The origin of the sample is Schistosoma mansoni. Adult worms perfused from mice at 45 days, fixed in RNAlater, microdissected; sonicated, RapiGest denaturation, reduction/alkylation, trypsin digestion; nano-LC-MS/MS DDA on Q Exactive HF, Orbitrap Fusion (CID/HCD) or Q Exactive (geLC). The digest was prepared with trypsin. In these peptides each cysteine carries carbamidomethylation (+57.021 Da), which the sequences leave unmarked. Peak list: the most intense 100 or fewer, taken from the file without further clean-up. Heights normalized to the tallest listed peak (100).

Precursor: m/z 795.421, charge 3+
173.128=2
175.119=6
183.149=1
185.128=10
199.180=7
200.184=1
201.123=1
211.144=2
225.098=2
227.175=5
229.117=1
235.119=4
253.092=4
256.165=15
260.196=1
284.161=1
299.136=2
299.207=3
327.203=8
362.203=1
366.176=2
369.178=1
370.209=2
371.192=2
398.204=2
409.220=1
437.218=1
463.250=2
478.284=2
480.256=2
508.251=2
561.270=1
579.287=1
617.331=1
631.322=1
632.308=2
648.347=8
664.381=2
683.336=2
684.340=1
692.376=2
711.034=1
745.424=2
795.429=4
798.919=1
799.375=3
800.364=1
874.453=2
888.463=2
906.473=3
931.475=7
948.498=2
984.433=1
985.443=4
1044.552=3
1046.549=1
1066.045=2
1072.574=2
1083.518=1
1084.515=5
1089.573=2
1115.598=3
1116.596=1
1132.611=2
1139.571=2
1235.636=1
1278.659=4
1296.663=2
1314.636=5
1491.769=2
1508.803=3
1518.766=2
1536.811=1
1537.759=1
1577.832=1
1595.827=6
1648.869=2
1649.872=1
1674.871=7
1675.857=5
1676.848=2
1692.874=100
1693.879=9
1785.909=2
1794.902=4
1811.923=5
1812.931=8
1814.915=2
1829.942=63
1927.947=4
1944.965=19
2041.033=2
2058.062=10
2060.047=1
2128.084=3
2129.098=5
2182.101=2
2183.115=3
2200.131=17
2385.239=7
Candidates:
  AIAAIDHPSNVYAIGSRPFTQR (confidence 0.99)
Modified residues: none
Monoisotopic mass: 2383.2397 Da
Share of listed intensity explained: 77%
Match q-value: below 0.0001
Measured neutral mass: 2383.241 Da
Order not fixed by the main ion series: A1-I2, N10-V11, A13-I14, G15-R17, P18-Q21
Ion assignments: y1 = 175.119, b2 = 185.128, internal ID-CO = 201.123, internal DH-CO = 225.098, internal ID = 229.117, internal HP = 235.119, internal DH = 253.092, b3 = 256.165, internal PSN = 299.136, a4 = 299.207, b4 = 327.203, internal IDH = 366.176, internal AAID = 371.192, internal PSNV = 398.204, internal PSNVY = 561.270, y5-NH3 = 631.322, y5 = 648.347, a7 = 664.381, b7 = 692.376, y7-NH3 = 874.453, y16-H2O^2 = 906.473, y8-NH3 = 931.475, y8 = 948.498, y9-NH3 = 1044.552, b11 = 1089.573, y10-NH3 = 1115.598, y10-NH3+i = 1116.596, y10 = 1132.611, y11-NH3 = 1278.659, y13-NH3 = 1491.769, y13 = 1508.803, y14-H2O = 1577.832, y14 = 1595.827, y15-H2O = 1674.871, y15 = 1692.874, y15+i = 1693.879, y16-H2O = 1811.923, y16-NH3 = 1812.931, y16 = 1829.942, y17-NH3 = 1927.947, y17 = 1944.965, y18-NH3 = 2041.033, y18 = 2058.062, y19 = 2129.098, y20-H2O = 2182.101, y20-H2O+i = 2183.115, y20 = 2200.131